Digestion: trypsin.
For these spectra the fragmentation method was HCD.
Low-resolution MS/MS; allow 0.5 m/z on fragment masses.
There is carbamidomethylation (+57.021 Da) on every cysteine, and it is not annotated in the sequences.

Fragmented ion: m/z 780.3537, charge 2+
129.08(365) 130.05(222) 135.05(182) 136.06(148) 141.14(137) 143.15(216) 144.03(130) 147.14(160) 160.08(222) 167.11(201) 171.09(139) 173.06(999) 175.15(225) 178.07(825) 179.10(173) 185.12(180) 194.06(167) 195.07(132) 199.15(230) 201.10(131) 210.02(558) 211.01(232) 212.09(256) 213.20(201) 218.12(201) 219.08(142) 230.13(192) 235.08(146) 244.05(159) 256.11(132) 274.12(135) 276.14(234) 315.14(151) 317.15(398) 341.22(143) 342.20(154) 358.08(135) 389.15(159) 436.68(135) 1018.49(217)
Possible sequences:
1. CGVLDDETQLAGGAGP, highly likely
Molecular formula: C63H102N18O26S; Theoretical neutral mass: 1558.6933 Da; Error: -0.3 ppm; Share of listed intensity explained: 23%; Backbone bonds with an ion: 6 of 15; Measured neutral mass: 1558.693 Da; Residues the ladder does not order: C1-G2, L4-Q9, L10-A11, G15-P16
Ions assigned: y2+ = 173.06, y3+ = 244.05, y5+ = 358.08, b2+ = 218.12, b3+ = 317.15, b9+ = 1018.49